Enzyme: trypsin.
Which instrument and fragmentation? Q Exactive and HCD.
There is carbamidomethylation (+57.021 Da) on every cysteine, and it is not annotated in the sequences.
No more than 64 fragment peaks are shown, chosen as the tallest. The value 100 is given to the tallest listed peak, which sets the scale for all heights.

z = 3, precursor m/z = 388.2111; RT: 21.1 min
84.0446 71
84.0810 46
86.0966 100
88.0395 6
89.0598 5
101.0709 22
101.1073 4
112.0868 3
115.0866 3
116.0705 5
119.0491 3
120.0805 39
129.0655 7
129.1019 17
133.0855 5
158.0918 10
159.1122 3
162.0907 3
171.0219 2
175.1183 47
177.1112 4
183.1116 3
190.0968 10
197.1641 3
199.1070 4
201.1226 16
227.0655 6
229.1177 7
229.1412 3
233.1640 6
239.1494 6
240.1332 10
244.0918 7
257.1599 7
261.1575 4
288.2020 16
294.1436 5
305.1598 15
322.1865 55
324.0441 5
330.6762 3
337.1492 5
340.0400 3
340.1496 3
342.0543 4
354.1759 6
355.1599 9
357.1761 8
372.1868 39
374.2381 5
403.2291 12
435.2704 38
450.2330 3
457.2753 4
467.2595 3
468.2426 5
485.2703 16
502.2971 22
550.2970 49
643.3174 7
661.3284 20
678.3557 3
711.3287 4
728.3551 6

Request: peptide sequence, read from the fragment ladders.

A precursor at m/z 388.2111 with charge 3+ means a neutral mass of 1161.611 Da.

y series, reading in from the C-terminus, initial value water plus a proton (19.018):
y1 175.1183: +156.1005 = R
y2 322.1865: +147.0682 = F
y3 435.2704: +113.0839 = L/I
y4 550.2970: +115.0266 = D
y5 678.3557: +128.0587 = Q
Beyond the last y ion, up to the whole peptide (MH+): 484.26 = a stretch of undetermined residues

b ions: N-terminus first, starting mass one proton (1.007):
b2 257.1599: +256.1526 = a gap that could be K + Q
b3 372.1868: +115.0269 = D
b4 485.2703: +113.0835 = L/I
b6 728.3551: +243.0848 = a gap that could be D + Q, or E + N, or G + W
The last b ion falls 416.25 short of MH+ minus water, which corresponds to a stretch of undetermined residues

Putting the steps together: {256.1526}DLQDLFR. This is not a full sequence. L = Leu or Ile.

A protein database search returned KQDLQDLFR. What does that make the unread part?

256.1526 = KQ (calculated 256.154)
The peptide's calculated mass is 1161.614 Da.

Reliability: 99%
Identified fragments:
imm Q-NH3: 84.0446
imm K-NH3: 84.0810
imm L/I: 86.0966
imm D: 88.0395
imm Q: 101.0709
a1: 101.1073
imm R-NH3: 112.0868
b2-H2O 2+: 120.0805
y1-NH3: 158.0918
y1: 175.1183
internal DL-CO: 201.1226
internal DL: 229.1177
internal LF-CO: 233.1640
b2-H2O: 239.1494
b2-NH3: 240.1332
internal QD: 244.0918
b2: 257.1599
internal LF: 261.1575
y2-NH3: 305.1598
y2: 322.1865
y5-H2O 2+: 330.6762
b3-H2O: 354.1759
b3-NH3: 355.1599
internal QDL: 357.1761
b3: 372.1868
y3: 435.2704
a4: 457.2753
b4-H2O: 467.2595
b4-NH3: 468.2426
b4: 485.2703
y4: 550.2970
y5-NH3: 661.3284
y5: 678.3557
b6-NH3: 711.3287
b6: 728.3551